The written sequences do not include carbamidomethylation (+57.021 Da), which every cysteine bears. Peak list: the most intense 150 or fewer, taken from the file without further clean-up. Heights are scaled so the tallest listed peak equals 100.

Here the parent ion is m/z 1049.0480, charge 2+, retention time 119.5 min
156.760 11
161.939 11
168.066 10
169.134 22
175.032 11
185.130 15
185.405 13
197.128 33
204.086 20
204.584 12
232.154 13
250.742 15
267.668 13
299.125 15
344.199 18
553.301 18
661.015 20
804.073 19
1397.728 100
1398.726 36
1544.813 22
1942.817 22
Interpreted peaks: y13 (1397.73), y13 13C (1398.73), y14 (1544.81), b6 (553.30), int. PVF (344.20), b2 (185.13)
Possible peptides:
* ALGDPVFPQDALDAALQIDK (low, 60%)

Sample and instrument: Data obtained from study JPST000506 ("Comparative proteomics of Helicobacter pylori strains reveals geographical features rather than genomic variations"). Recorded for this sample: organism: Helicobacter pylori. Proteins were subjected to digestion with trypsin.